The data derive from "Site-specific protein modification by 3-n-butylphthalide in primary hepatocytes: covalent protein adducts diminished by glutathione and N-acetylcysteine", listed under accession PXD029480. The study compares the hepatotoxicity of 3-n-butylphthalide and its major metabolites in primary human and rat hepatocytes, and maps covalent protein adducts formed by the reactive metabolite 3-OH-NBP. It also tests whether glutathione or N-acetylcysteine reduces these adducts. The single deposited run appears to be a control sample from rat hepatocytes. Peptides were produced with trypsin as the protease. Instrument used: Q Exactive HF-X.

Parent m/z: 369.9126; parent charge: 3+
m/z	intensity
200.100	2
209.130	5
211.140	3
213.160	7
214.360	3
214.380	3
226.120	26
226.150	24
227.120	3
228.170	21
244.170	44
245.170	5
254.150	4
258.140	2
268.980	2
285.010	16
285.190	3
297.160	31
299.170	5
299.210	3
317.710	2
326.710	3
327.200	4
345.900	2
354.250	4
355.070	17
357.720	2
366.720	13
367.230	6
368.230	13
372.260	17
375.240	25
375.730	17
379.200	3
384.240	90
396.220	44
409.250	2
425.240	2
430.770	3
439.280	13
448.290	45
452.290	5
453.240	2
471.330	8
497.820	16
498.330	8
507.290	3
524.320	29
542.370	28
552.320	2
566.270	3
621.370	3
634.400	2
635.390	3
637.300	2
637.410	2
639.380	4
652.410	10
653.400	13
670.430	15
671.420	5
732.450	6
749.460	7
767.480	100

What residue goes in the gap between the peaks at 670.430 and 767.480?
Difference 97.050, in line with proline (P) (residue mass 97.053).

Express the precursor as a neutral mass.
1106.716 Da; that is (m/z − 1.00728) times 3.

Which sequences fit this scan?
1. LVKPQAVKPK (high, 99%)

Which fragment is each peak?
211.140 = b4-NH3++, 213.160 = b2, 226.120 = PQ internal, 228.170 = VK internal, 244.170 = y2, 299.170 = QAV internal, 299.210 = AVK internal, 327.200 = y6-NH3++, 354.250 = y3-H2O, 372.260 = y3, 375.730 = y7-NH3++, 384.240 = y7++, 448.290 = y8++, 471.330 = y4, 497.820 = y9++, 524.320 = PQAVK internal, 542.370 = y5, 621.370 = PQAVKP internal, 637.410 = b6, 653.400 = y6-NH3, 670.430 = y6, 767.480 = y7

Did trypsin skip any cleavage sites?
Zero missed sites.

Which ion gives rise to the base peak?
The ion at m/z 767.480 is y7, corresponding to the last 7 residues (PQAVKPK), charge 1+.

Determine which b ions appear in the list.
b2 and b6.

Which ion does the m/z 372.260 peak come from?
The ion y3 accounts for m/z 372.260: the last 3 residues (KPK), charge 1+.